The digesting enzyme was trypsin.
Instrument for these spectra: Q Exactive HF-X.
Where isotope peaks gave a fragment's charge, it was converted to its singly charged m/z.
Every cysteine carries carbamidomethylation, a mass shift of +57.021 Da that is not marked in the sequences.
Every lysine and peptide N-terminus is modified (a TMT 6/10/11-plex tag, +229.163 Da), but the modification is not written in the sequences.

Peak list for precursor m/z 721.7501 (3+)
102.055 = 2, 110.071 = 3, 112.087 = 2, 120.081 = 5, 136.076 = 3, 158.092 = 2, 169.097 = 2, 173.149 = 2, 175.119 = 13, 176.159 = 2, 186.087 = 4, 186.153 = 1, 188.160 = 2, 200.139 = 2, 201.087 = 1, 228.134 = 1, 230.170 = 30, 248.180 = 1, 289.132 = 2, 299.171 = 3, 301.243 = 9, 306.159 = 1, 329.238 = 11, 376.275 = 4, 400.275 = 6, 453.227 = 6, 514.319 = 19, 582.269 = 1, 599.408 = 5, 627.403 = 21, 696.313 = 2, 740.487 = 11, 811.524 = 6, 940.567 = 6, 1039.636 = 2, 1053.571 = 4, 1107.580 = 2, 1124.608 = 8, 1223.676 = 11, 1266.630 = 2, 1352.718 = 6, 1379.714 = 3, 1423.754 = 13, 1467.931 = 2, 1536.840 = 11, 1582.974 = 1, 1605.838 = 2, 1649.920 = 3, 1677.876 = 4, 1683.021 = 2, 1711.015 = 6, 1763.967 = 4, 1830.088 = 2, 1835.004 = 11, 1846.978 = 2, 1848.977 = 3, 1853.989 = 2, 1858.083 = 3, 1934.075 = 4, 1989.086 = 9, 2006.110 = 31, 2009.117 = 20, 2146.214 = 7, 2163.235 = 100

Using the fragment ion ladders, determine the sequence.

The precursor appears at m/z 721.7501 with charge 3+; its neutral mass is 2162.228 Da.

Reading the y ions from the C-terminus, with water plus a proton (19.018) as the start:
y1 175.119: +156.101 = R
y2 306.159: +131.040 = M
y3 453.227: +147.068 = F
y4 582.269: +129.042 = E
y5 696.313: +114.044 = N
y6 1053.571: +357.258 = K(+229.16)
y7 1124.608: +71.037 = A
y8 1223.676: +99.068 = V
y9 1352.718: +129.042 = E
y10 1423.754: +71.036 = A
y11 1536.840: +113.086 = L/I
y12 1649.920: +113.080 = L/I
y13 1763.967: +114.047 = N
y14 1835.004: +71.037 = A
What is left from the last y ion to MH+: 328.23 = V with the terminal +229.16

b series from the N-terminal end, starting value H+ (1.007):
b1 329.238: +328.231 = V with the terminal +229.16
b2 400.275: +71.037 = A
b3 514.319: +114.044 = N
b4 627.403: +113.084 = L/I
b5 740.487: +113.084 = L/I
b6 811.524: +71.037 = A
b7 940.567: +129.043 = E
b8 1039.636: +99.069 = V
b10 1467.931: +428.295 = a gap consistent with A + K(+229.16)
b12 1711.015: +243.084 = a gap consistent with D + Q, or E + N, or G + W
b13 1858.083: +147.068 = F
Delta (MH+ - H2O - last b): 287.14 = a gap consistent with M + R, or T + W

VANIIAEVAKNEFMR matches; calculated mass 2162.229 Da. The masses do not tell L from I, so that choice is not read from the ladders.

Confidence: 99%
Ion assignments:
102.055  imm E
112.087  imm R-NH3
120.081  imm F
158.092  y1-NH3
175.119  y1
186.087  int AN
200.139  int NI-CO
201.087  int AE
228.134  int NI
230.170  cleaved tag
289.132  y2-NH3
299.171  int ANI
301.243  a1
306.159  y2
329.238  b1
400.275  b2
453.227  y3
514.319  b3
582.269  y4
599.408  a4
627.403  b4
696.313  y5
740.487  b5
811.524  b6
940.567  b7
1039.636  b8
1053.571  y6
1107.580  y7-NH3
1124.608  y7
1223.676  y8
1352.718  y9
1423.754  y10
1467.931  b10
1536.840  y11
1649.920  y12
1683.021  a12
1711.015  b12
1763.967  y13
1830.088  a13
1835.004  y14
1858.083  b13
2163.235  parent